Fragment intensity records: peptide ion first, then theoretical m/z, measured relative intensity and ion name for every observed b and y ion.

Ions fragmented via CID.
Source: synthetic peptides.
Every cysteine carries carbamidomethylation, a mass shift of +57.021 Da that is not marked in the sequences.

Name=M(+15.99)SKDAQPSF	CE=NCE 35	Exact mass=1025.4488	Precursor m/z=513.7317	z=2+
    Peak m/z       height   assignment
--------------------------------------
     677.292        10000           b6
     350.171         8799           y3
     431.192         4199         b8++
     387.676          500         b7++
     861.377          500           b8
     478.230          400           y4
     549.267          400           y5
     253.118          300           y2
     166.086          200           y1
     792.389          200           y7
$$$$

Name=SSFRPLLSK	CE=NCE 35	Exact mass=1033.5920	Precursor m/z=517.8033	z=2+
    Peak m/z       height   assignment
--------------------------------------
     801.462        10000           b7
     888.494         5298           b8
     234.145         3601           y2
     478.241         2700           b4
     688.378         2700           b6
     557.366         2300           y5
     430.771         1600         y7++
     347.229         1200           y3
     474.287         1100         y8++
     860.535         1100           y7
     444.751         1000         b8++
     401.235          600         b7++
     713.467          600           y6
     147.113          300           y1
     460.313          300           y4
     175.071          200           b2
     344.692          100         b6++
     357.237          100         y6++
     575.294          100           b5
$$$$

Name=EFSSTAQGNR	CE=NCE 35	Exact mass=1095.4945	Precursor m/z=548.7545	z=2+
    Peak m/z       height   assignment
--------------------------------------
     346.183        10000           y3
     474.242         5864           y4
     733.359         4482           y7
     820.391         4253           y8
     646.327         2874           y6
     410.699         1954         y8++
     545.279         1035           y5
     277.118          920           b2
     289.162          804           y2
     751.326          690           b7
     623.267          575           b6
     175.119          460           y1
     367.183          460         y7++
     364.150          345           b3
     451.182          345           b4
     484.233          230         y9++
$$$$

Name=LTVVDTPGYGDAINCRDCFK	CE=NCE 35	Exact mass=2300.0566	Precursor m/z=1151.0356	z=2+
    Peak m/z       height   assignment
--------------------------------------
     887.388        10000        y15++
    1118.536         5317          b11
    1094.494         4893        y19++
    1183.535         4893           y9
    1672.721         3936          y14
     836.864         2446        y14++
    1043.970         2128        y18++
     788.338         2021        y13++
    1355.583         2021          y11
     944.901         1489        y16++
    1003.509         1489          b10
    1112.498         1383           y8
     999.414         1277           y7
    1004.449         1277        b18++
     946.488         1064           b9
     994.435          958        y17++
    1847.859          958          b17
     885.371          851           y6
    1575.668          851          y13
     454.212          745           y3
    1773.768          745          y15
    1298.562          638          y10
     725.340          532           y5
     528.303          425           b5
    1416.701          425          b14
    1518.646          425          y12
    1888.795          425          y16
     629.350          319           b6
    1077.983          319        b19++
    1302.658          319          b13
     569.239          213           y4
     678.295          213        y11++
     866.920          213        b16++
    1576.731          213          b15
     413.276          106           b4
     649.784          106        y10++
    1732.832          106          b16
    1987.864          106          y17
$$$$

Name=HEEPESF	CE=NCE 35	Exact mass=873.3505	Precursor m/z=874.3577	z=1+
    Peak m/z       height   assignment
--------------------------------------
     396.151        10000           b3
     479.214         8447           y4
     709.279         5171           b6
     622.247         4656           b5
     608.256         3965           y5
     267.109         1897           b2
     493.204          517           b4
     382.161          345           y3
     737.299          345           y6
$$$$

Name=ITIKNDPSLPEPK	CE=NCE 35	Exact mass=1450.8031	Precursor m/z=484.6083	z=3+
    Peak m/z       height   assignment
--------------------------------------
     470.261        10000           y4
     619.343         5801        y11++
     670.377         3101           y6
     384.219         1899         y7++
     435.240         1899         b8++
     215.139         1400           b2
     583.345         1400           y5
     244.166         1200           y2
     685.388         1200           b6
     604.830         1100        b11++
     869.473         1100           b8
     456.318         1000           b4
     343.198          800         b6++
     187.108          700         y3++
     235.634          700         y4++
     391.724          600         b7++
     767.430          500           y7
     292.176          400         y5++
     491.782          400         b9++
     562.801          400        y10++
     982.557          400           b9
     441.732          300         y8++
     570.361          200           b5
     653.356          200        b12++
     285.684          100         b5++
     335.692          100         y6++
     373.208          100           y3
     540.308          100        b10++
$$$$

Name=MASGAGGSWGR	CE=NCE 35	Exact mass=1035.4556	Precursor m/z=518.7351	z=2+
    Peak m/z       height   assignment
--------------------------------------
     619.250        10000           b8
     418.175         7998           b5
     834.385         7300           y9
     747.353         2700           y8
     562.273         2600           y5
     690.332         1801           y7
     203.085         1400           b2
     175.119         1000           y1
     505.252         1000           y4
     905.422         1000          y10
     453.215          900        y10++
     475.197          800           b6
     290.117          700           b3
     232.140          500           y2
     347.138          400           b4
     805.330          300           b9
     345.670          200         y7++
     532.218          200           b7
     862.351          200          b10
     374.180          100         y8++
$$$$

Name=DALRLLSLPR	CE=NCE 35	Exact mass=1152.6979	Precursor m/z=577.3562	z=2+
    Peak m/z       height   assignment
--------------------------------------
     519.843        10000         y9++
     490.300         1300         b9++
     569.341         1200           b5
     882.541         1100           b8
     698.456         1000           y6
     472.288          600           y4
     585.372          500           y5
     484.324          400         y8++
     854.557          400           y7
     272.172          300           y2
     456.257          300           b4
     769.457          300           b7
     385.256          200           y3
     427.782          200         y7++
     441.774          200         b8++
     682.425          200           b6
     979.594          200           b9
$$$$